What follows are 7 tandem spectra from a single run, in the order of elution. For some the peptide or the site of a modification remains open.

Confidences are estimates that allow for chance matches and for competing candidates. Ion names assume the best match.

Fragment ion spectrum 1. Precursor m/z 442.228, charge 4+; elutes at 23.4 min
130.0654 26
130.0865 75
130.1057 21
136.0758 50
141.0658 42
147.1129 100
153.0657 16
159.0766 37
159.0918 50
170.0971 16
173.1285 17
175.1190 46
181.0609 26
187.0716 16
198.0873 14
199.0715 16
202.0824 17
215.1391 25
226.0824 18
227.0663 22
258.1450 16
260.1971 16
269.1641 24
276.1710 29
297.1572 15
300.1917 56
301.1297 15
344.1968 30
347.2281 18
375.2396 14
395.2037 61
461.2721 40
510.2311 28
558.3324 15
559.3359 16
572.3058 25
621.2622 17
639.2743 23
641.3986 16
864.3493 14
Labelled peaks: 130.09 y1-NH3, 136.08 imm. Y, 147.11 y1, 202.08 GGS internal, 260.20 y2, 276.17 b2, 347.23 y3, 375.24 b3, 461.27 y4, 572.31 y5-NH3
Sequence: FKVEYHAGGSTQNSIK [good, 90%]

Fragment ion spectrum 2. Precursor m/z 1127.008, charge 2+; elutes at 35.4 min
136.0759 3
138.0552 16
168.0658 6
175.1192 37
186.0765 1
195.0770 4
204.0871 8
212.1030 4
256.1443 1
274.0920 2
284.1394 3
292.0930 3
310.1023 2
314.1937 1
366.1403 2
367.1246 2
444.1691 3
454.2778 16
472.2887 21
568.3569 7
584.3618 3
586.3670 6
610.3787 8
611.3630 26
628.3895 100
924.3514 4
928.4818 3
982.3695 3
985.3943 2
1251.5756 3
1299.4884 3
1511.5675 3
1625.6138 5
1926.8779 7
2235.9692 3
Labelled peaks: 136.08 imm. Y, 175.12 y1, 195.08 b2-NH3, 212.10 b2, 256.14 PW-CO internal, 284.14 PW internal, 310.10 b3-NH3, 314.19 y2-NH3, 366.14 b4-H2O, 367.12 b4-NH3, 444.17 PWC(+57.02) internal, 454.28 PTVR internal, 610.38 y5-H2O, 611.36 y5-NH3, 628.39 y5, 928.48 y8-NH3, 985.39 b10, 1251.58 y10-NH3, 1625.61 b15, 1926.88 y17
Sequence: NPDGSSSGPWC(+57.02)YTTDPTVRR [good, 90%]

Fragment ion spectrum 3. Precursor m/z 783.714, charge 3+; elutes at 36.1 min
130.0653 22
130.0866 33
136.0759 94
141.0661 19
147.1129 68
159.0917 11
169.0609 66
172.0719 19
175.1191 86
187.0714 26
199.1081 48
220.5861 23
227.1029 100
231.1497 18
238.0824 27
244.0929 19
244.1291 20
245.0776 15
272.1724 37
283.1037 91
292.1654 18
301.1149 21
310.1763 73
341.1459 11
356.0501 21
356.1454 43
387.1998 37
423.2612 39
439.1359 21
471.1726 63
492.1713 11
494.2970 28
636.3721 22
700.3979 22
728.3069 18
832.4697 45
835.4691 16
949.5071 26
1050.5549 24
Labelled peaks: 130.09 y1-NH3, 136.08 imm. Y, 147.11 y1, 169.06 b2-H2O, 172.07 GN internal, 187.07 b2, 199.11 PE-CO internal, 227.10 PE internal, 244.13 DK internal, 245.08 ED internal, 283.10 b3-H2O, 292.17 y2-H2O, 301.11 b3, 310.18 y2, 341.15 NPE internal, 356.15 PEE internal, 423.26 y3, 471.17 PEED internal, 494.30 y4, 636.37 y6, 835.47 y8, 949.51 y9, 1050.55 y10
Sequence: EGNPEEDLTADKTNAQAAALYK [good, 90%]

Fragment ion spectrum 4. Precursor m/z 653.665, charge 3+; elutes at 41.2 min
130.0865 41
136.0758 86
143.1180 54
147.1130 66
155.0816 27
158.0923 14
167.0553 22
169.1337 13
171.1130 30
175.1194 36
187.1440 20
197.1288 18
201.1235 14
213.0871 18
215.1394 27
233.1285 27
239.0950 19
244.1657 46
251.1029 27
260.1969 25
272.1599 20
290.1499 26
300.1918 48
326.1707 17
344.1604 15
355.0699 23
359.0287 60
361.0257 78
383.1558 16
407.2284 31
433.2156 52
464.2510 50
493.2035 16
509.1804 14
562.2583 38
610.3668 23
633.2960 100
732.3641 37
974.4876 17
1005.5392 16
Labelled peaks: 143.12 a2, 158.09 y1-NH3, 171.11 b2, 175.12 y1, 244.17 a3, 272.16 b3, 433.22 y4, 562.26 y5, 633.30 y6, 732.36 y7, 974.49 y9
Sequence: AVTLQGSNDVELVAEGNSR [good, 90%]

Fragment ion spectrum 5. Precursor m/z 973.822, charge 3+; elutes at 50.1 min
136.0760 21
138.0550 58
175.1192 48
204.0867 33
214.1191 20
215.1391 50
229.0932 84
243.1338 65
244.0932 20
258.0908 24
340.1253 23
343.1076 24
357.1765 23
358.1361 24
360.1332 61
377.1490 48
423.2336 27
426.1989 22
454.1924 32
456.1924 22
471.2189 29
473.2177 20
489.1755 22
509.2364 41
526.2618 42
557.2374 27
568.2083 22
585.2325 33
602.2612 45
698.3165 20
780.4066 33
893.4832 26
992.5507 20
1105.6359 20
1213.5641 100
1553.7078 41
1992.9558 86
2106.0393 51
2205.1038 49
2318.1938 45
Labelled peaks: 136.08 imm. Y, 175.12 y1, 215.14 a2, 229.09 NN internal, 243.13 b2, 244.09 EN internal, 340.13 ENN-H2O internal, 357.18 b3, 358.14 ENN internal, 360.13 NNM internal, 454.19 b4-NH3, 471.22 b4, 473.22 NNML internal, 489.18 ENNM internal, 585.23 b5-NH3, 602.26 b5, 698.32 b6-NH3, 1213.56 y11, 1553.71 y14, 1992.96 y18, 2106.04 y19, 2205.10 y20, 2318.19 y21
Sequence: LENNMLVLPSVRPQDAGTYVC(+57.02)TATNR [good, 90%]

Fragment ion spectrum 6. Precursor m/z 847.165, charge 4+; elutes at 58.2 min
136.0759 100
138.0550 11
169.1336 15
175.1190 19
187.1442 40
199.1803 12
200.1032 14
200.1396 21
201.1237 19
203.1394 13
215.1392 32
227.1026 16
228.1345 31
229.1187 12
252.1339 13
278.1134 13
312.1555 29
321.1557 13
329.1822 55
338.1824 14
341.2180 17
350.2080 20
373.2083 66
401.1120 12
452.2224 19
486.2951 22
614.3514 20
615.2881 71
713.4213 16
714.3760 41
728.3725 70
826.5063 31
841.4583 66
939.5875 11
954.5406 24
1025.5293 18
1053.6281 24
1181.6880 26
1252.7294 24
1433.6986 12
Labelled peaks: 136.08 imm. Y, 175.12 y1, 201.12 a2, 229.12 b2, 278.11 YN internal, 312.16 PVD internal, 321.16 y2-NH3, 338.18 y2, 452.22 y3, 615.29 y4, 714.38 b7, 728.37 y5, 841.46 y6, 954.54 y7, 1025.53 b10, 1433.70 y12
Sequence: VEGSNKVPVDPATYGQFYGGDSYIILYNYR [good, 90%]
Looks chimeric with: TLNLAQNLLVQLPEK, 2+, precursor 847.50. Ions: 215.14 b2, 329.18 b3, 373.21 y3, 486.30 y4, 614.35 y5, 713.42 y6, 826.51 y7, 939.59 y8, 1053.63 y9, 1181.69 y10, 1252.73 y11

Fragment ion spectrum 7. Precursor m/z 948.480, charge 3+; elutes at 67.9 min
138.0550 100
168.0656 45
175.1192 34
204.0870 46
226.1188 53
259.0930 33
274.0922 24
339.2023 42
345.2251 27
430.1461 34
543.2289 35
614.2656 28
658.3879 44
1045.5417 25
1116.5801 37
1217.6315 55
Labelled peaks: 175.12 y1, 339.20 IPQ internal, 345.23 y3, 658.39 y6, 1045.54 y9, 1116.58 y10, 1217.63 y11
Sequence: EGTDSSQGIPQLVSNITAC(+57.02)QVIAEAVR [tentative, 60%] or anything else [tentative, 40%]

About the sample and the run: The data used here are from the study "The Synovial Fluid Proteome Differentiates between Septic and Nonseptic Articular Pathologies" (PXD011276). Biological source: Equus caballus. Sample conditions: material: synovial fluid; health: osteoarthritis; extract: ProteoMiner low-abundance protein enrichment, on-bead tryptic digest. The digest was prepared with trypsin. The peptides were measured on Q Exactive.